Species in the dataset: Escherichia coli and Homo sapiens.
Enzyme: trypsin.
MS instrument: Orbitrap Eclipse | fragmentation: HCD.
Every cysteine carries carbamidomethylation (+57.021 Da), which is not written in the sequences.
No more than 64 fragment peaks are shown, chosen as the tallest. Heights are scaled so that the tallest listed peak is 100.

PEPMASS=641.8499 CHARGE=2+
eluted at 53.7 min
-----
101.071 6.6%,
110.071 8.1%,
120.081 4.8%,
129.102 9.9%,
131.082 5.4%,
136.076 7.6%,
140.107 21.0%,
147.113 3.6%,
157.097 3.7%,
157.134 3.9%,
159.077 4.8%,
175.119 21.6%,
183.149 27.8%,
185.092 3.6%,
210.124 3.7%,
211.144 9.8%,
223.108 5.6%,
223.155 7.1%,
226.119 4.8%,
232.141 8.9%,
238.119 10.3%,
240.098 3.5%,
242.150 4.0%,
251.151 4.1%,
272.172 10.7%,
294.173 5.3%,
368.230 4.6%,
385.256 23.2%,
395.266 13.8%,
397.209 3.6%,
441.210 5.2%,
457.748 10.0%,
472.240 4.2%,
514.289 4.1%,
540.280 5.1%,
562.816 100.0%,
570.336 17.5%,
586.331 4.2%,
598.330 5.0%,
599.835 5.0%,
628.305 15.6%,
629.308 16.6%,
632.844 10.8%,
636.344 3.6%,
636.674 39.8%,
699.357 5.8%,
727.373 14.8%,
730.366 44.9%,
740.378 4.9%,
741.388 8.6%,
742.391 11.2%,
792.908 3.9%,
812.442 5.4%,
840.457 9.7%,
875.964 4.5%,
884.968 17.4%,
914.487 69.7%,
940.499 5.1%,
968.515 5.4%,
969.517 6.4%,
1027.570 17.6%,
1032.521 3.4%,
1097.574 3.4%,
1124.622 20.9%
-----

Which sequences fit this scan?
- GTPIK[+56.0262]CGQPIR: 0.90

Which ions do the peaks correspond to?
[(101.071, "Imm-Q"), (131.082, "a2"), (159.077, "b2"), (175.119, "y1"), (183.149, "int PI-CO"), (211.144, "int PI"), (226.119, "int QP"), (238.119, "b3-H2O"), (368.230, "y3-NH3"), (385.256, "y3"), (395.266, "int PIK[+56.0262]"), (441.210, "b8-NH3^2"), (457.748, "y7^2"), (514.289, "y8^2"), (562.816, "y9^2"), (570.336, "y5"), (632.844, "p-H2O^2"), (730.366, "y6"), (740.378, "int PIK[+56.0262]CGQ"), (914.487, "y7"), (1027.570, "y8"), (1124.622, "y9")]

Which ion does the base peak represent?
At m/z 562.816 the ion is y9^2, which denotes the last 9 residues (PIKCGQPIR), charge 2+.

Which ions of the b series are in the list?
b2.